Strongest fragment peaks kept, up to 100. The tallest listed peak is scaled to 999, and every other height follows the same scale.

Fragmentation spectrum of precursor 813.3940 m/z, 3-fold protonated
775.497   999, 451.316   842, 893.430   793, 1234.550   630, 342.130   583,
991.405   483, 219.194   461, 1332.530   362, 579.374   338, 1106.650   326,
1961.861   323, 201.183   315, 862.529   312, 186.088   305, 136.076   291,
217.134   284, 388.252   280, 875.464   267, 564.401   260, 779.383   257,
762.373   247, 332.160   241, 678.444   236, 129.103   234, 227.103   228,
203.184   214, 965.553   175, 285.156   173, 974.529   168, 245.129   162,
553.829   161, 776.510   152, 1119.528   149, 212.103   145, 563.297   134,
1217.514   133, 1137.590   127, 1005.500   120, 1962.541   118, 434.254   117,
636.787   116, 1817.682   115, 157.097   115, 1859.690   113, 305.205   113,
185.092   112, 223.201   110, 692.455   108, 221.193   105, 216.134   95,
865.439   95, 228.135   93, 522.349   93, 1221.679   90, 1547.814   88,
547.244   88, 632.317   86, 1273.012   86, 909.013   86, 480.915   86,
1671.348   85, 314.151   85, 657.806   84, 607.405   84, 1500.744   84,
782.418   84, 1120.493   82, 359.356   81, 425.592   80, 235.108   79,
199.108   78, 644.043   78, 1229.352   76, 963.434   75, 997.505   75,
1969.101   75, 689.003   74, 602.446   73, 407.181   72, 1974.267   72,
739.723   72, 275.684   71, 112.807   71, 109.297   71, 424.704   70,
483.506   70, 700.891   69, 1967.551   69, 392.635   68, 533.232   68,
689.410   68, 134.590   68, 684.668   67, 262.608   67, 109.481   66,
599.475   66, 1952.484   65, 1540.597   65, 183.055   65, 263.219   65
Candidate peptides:
1. (itraq8)-EES(ph)FNPEDPFSPNLK(itraq8)	near certain
Modifications: an iTRAQ 8-plex tag on the N-terminus, phosphorylation on S3 and an iTRAQ 8-plex tag on K15
Molecular formula: C92[13C]14H161N24[15N]2O37P
Matched intensity: 44%
Bonds covered: 10 of 14
Precursor neutral mass: 2437.160 Da
Order not shown by the fragments: S3-N5, P6-E7, P9-F10
Explained peaks:
  451.316 y(1) +K(itraq8)
  564.401 y(2) +L
  678.444 y(3) +N
  775.497 y(4) +P
  388.252 y(4)²⁺
  862.529 y(5) +S
  1106.650 y(7) +PF
  553.829 y(7)²⁺
  1221.679 y(8) +D
  434.254 b(1) +(itraq8)-E
  563.297 b(2) +E
  991.405 b(5) +S(ph)FN
  1332.530 b(8) +PED
  632.317 b(3)-H3PO4
  779.383 b(4)-H3PO4
  893.430 b(5)-H3PO4
  1119.528 b(7)-H3PO4
  1234.550 b(8)-H3PO4
  314.151 int. PFS-H2O
  332.160 int. PFS
  342.130 int. PED
  776.510 y(4) iso1

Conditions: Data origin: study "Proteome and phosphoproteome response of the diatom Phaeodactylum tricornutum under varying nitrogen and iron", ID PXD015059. Taxonomy: Phaeodactylum tricornutum. Instrument | LTQ Orbitrap Velos.